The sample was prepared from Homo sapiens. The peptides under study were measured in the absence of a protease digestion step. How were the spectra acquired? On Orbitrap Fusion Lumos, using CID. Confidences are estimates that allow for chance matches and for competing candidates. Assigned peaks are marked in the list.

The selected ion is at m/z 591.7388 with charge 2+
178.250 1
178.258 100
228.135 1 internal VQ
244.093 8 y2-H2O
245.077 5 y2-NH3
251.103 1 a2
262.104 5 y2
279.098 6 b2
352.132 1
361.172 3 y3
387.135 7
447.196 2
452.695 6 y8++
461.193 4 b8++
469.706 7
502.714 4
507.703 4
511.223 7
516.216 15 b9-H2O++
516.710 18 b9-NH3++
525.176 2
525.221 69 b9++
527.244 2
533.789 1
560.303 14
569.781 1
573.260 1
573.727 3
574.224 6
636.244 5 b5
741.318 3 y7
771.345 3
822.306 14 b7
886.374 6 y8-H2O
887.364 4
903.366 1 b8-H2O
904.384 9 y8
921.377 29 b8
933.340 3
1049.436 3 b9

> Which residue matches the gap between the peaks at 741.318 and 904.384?
A residue mass of 163.063, that of tyrosine (Y), matches the observed gap of 163.066.

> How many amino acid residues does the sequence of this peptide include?
Residue count: 10.

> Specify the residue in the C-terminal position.
The residue is aspartate (D).

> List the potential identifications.
1) YDYGHGEVQD	0.99

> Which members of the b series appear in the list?
b2, b5, b7, b8 and b9.

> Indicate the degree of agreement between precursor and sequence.
Expected m/z 591.7385; deviation +0.4 ppm.

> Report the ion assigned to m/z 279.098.
The peak at m/z 279.098 is the ion b2, which here means the first 2 residues (YD), charge 1+.

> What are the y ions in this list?
y2, y3, y7 and y8.